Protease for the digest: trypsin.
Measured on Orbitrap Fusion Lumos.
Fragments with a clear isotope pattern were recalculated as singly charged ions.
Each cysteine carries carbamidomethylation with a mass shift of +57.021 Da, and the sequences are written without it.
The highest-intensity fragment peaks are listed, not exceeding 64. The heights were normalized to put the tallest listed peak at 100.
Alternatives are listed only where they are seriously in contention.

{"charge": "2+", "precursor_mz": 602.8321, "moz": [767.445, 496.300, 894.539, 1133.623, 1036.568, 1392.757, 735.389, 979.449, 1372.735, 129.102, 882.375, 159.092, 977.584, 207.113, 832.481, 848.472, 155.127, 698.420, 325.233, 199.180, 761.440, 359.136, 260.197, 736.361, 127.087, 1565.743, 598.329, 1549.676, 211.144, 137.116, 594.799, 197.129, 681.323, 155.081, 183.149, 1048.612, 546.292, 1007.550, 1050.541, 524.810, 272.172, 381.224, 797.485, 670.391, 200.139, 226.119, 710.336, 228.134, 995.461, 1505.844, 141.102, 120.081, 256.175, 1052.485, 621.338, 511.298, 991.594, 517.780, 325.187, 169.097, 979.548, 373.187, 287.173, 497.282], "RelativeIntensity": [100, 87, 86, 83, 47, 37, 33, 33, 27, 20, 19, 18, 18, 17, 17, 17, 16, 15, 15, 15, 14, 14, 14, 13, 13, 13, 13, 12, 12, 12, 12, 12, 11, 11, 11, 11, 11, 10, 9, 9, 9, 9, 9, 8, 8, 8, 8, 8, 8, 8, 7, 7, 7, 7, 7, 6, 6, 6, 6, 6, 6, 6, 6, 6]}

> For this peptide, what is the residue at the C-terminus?
Lysine (K).

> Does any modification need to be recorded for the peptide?
Yes, record a heavy SILAC label on K12.

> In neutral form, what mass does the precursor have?
M = (m/z − 1.00728) × 2 = 1203.650 Da.

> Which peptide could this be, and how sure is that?
APGFAHLAGLDK(+8) - 0.99

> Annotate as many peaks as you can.
155.127  y1
511.298  y5
761.440  y7
381.224  y7++
832.481  y8
979.548  y9
1036.568  y10
1133.623  y11
169.097  b2
226.119  b3
373.187  b4
1050.541  b11
137.116  y1-H2O
141.102  a2
120.081  imm. F

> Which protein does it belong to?
NADH dehydrogenase [ubiquinone] iron-sulfur protein 2, mitochondrial (NDUFS2, O75306), residues 426 to 437.